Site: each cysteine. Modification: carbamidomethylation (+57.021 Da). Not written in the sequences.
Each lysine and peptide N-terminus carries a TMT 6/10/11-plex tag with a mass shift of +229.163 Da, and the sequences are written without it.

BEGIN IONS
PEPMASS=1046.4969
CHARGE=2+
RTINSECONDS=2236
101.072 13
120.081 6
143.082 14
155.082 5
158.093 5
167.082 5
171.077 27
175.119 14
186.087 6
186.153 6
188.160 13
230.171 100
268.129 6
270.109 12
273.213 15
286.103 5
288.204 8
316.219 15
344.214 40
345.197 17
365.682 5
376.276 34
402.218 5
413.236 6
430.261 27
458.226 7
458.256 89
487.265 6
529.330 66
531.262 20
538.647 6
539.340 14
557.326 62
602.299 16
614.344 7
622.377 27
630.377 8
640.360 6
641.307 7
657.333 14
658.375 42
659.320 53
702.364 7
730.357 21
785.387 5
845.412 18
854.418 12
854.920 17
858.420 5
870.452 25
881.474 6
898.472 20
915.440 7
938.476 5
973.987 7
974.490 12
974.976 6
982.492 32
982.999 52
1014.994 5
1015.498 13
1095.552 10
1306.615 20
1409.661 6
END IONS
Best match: NNVTPDM[Oxidation]MEEM[Oxidation]YK (35%); NNVTPDM[Oxidation]M[Oxidation]EEMYK (30%); NNVTPDMM[Oxidation]EEM[Oxidation]YK (30%)
Protein match: Large ribosomal subunit protein uL18 (Rpl5, P47962)
Protein positions: 229-241
Fragment annotation for the leading candidate: 376.276 [y1]; 539.340 [y2]; 344.214 [b1]; 458.256 [b2]; 557.326 [b3]; 658.375 [b4]; 870.452 [b6]; 622.377 [y3-CH4SO]; 640.360 [b4-H2O]; 316.219 [a1]; 430.261 [a2]; 529.330 [a3]; 630.377 [a4]; 230.171 [tag ion]

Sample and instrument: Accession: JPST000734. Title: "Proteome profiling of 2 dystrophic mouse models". The biological source of the sample is Mus musculus. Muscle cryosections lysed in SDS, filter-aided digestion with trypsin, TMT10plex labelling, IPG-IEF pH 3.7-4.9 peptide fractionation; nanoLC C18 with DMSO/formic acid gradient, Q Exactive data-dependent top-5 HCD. Sample details: strain: C57BL/6 background; material: tibialis anterior muscle; health: mixed: healthy and Duchenne muscular dystrophy models; multiplexed genotypes: wild type, mdx, mdx52 (3 mice each); fraction: IEF fraction 28. Protein cleavage by trypsin. MS instrument: Q Exactive | fragmentation: HCD.